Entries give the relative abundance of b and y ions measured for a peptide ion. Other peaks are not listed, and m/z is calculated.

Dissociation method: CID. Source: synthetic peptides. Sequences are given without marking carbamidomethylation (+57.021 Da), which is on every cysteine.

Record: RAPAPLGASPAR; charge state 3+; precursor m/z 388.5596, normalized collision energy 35
172.1080;3 [y3++]
175.1190;3 [y1]
215.6241;7 [y4++]
246.1561;6 [y2]
247.1477;100 [b5++]
251.1426;3 [y5++]
279.6534;12 [y6++]
303.6897;51 [b6++]
332.2005;41 [b7++]
343.2088;31 [y3]
367.7190;57 [b8++]
396.2354;32 [b4]
411.2350;37 [b9++]
430.2408;41 [y4]
459.7614;5 [b10++]
493.2881;6 [b5]
495.2800;2 [b11++]
501.2780;16 [y5]
558.2994;60 [y6]
606.3722;21 [b6]
663.3937;6 [b7]
671.3835;6 [y7]
734.4308;2 [b8]

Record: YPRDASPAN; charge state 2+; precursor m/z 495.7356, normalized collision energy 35
204.0979;5 [y2]
261.1234;2 [b2]
301.1506;72 [y3]
302.1479;8 [b5++]
388.1827;10 [y4]
394.1903;15 [b7++]
414.2039;9 [y8++]
417.2245;3 [b3]
429.7089;52 [b8++]
459.2198;4 [y5]
532.2514;2 [b4]
574.2467;2 [y6]
603.2885;10 [b5]
690.3206;100 [b6]
730.3478;5 [y7]
787.3734;2 [b7]
827.4006;1 [y8]
858.4105;85 [b8]

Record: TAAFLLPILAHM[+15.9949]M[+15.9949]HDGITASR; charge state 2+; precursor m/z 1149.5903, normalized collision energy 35
333.1881;2 [y3]
391.1976;5 [b4]
434.2358;12 [y4]
504.2816;12 [b5]
547.3198;5 [y5]
575.7526;3 [y10++]
604.3413;100 [y6]
617.3657;17 [b6]
644.2820;3 [y11++]
648.3627;3 [b12++]
679.8007;5 [y12++]
714.4185;9 [b7]
719.3682;15 [y7]
736.3427;6 [y13++]
790.4098;3 [b14++]
792.8847;3 [y14++]
827.5026;23 [b8]
841.4111;57 [y15++]
856.4272;20 [y8]
876.4340;3 [b16++]
897.9531;15 [y16++]
932.9761;8 [b17++]
940.5866;14 [b9]
954.4951;6 [y17++]
983.4999;6 [b18++]
1003.4626;17 [y9]
1011.6237;11 [b10]
1019.0184;5 [b19++]
1028.0293;14 [y18++]
1062.5344;6 [b20++]
1063.5479;28 [y19++]
1099.0664;11 [y20++]
1287.5569;32 [y11]
1295.7180;26 [b12]
1358.5940;34 [y12]
1442.7534;8 [b13]
1471.6781;26 [y13]
1579.8124;6 [b14]
1584.7621;6 [y14]
1681.8148;95 [y15]
1694.8394;38 [b15]
1794.8989;11 [y16]
1864.9448;8 [b17]
1907.9830;3 [y17]
1965.9926;3 [b18]

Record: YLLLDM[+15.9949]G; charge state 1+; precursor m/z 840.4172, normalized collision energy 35
277.1547;18 [b2]
338.1017;31 [y3]
390.2387;50 [b3]
451.1857;56 [y4]
503.3228;20 [b4]
564.2698;100 [y5]
618.3497;72 [b5]
677.3538;2 [y6]
765.3851;90 [b6]